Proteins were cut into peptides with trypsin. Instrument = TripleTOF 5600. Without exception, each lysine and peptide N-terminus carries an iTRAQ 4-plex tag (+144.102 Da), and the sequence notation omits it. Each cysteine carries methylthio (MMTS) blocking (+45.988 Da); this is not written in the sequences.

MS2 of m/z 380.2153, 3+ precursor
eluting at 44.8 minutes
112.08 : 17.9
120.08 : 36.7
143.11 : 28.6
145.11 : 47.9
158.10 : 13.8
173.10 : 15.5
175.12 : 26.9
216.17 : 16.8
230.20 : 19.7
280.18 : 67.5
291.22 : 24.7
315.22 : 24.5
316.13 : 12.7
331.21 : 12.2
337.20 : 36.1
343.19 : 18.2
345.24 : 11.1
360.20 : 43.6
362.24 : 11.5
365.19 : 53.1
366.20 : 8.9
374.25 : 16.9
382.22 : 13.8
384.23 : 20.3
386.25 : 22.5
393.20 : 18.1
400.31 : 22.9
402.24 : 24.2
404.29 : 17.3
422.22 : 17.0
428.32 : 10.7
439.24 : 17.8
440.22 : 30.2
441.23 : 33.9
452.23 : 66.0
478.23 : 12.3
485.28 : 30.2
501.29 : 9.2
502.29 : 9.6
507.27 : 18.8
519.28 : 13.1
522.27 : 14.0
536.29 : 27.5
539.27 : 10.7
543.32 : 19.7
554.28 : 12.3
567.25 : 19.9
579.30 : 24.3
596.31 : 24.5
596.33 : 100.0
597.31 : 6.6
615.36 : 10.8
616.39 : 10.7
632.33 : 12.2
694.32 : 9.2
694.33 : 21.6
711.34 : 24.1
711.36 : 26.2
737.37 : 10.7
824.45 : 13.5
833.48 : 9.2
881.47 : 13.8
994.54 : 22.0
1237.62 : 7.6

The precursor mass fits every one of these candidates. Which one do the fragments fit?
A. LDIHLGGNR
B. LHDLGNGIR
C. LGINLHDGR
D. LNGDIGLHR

Answer: C

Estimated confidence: 0.98
Peak annotations: 441.23 (y8^2), 175.12 (y1), 711.36 (y6), 315.22 (b2), 579.30 (y5-18), 400.31 (a3), 694.33 (y6-17), 230.20 (a1), 158.10 (y1-17), 881.47 (y8), 824.45 (y7), 597.31 (y5)